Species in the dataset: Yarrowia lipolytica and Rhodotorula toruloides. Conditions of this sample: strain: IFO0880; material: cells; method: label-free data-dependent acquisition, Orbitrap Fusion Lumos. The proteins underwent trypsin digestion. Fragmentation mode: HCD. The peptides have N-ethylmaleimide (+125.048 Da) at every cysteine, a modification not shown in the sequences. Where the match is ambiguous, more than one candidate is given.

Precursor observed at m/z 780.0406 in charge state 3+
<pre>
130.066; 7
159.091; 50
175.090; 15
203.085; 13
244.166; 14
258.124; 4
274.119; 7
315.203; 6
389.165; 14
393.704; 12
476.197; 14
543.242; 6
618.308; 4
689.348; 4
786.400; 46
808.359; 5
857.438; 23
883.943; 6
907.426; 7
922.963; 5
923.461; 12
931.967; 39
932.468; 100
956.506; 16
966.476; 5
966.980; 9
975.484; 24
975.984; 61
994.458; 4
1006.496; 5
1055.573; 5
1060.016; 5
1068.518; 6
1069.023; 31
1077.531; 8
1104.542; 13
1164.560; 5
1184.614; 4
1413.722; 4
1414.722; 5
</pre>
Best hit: MAWSPSAGHTQEVVAPASSEAPK (confidence 0.99)
Modified residues: none
Precursor error: -2.6 ppm
Cleavages seen: 13 of 22
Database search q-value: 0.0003
Protein match: Uncharacterized protein (FGENESH: predicted gene_7.525, A0A0K3CF08)
Location: 634-656
Observed mass: 2337.100 Da
Labelled peaks: 159.091 is Imm-W, 786.400 is y8, 931.967 is y19++, 975.484 is y20++, 857.438 is y9, 956.506 is y10, 175.090 is a2, 476.197 is b4, 244.166 is y2, 389.165 is b3, 203.085 is b2, 923.461 is y19-NH3++, 393.704 is y8++, 966.980 is y20-H2O++ isotope, 274.119 is int. WS, 1068.518 is y21++, 543.242 is int. PASSEA, 315.203 is y3, 1060.016 is y21-NH3++, 922.963 is y19-H2O++, 1414.722 is y14 isotope, 1055.573 is y11, 966.476 is y20-H2O++, 618.308 is y6, 689.348 is y7, 1413.722 is y14, 1184.614 is y12, 258.124 is int. AW